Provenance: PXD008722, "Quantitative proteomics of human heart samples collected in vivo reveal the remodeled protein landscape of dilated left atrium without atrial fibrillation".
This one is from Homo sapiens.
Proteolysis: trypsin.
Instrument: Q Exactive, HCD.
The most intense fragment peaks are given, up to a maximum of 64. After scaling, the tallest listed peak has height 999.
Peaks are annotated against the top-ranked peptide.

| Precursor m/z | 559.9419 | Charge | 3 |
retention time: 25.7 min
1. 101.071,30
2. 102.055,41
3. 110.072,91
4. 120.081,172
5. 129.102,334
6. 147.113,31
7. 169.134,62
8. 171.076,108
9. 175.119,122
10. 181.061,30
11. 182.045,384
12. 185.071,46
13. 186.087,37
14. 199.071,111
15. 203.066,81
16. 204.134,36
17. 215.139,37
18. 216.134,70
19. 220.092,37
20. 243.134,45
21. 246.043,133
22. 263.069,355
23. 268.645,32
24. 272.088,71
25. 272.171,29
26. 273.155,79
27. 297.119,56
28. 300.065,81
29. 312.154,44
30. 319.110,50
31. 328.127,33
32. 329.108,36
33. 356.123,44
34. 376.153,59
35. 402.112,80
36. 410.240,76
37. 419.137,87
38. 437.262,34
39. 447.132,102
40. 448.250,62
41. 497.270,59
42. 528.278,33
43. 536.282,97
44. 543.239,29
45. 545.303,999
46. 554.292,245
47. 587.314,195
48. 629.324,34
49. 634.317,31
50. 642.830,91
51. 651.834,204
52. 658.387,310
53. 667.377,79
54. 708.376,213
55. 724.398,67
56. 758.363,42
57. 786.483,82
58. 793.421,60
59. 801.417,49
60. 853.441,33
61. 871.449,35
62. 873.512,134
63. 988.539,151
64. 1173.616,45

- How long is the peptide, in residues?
  15 residues long.

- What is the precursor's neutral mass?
  From (m/z − 1.00728) × 3 we get 1676.804 Da.

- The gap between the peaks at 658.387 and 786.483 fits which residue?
  The step is 128.096; lysine (K) has residue mass 128.095 and matches it.

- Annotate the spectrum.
  175.119 y1+, 448.250 y4+, 545.303 y5+, 273.155 y5++, 658.387 y6+, 786.483 y7+, 873.512 y8+, 437.262 y8++, 988.539 y9+, 1173.616 y11+, 587.314 y11++, 651.834 y12++, 708.376 y13++, 263.069 b2+, 376.153 b3+, 528.278 y5-NH3+, 642.830 y12-H2O++, 199.071 b2-CH4SO+, 312.154 b3-CH4SO+, 186.087 int GQ, 203.066 int DS, 215.139 int LE-CO, 216.134 int SK, 243.134 int LE, 101.071 immonium Q, 102.055 immonium E

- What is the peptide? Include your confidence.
  DM[+15.9949]LEGQDSKLPSSVR, 0.99

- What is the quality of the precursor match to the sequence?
  The calculated m/z is 559.9419, so the error is 0.0 ppm.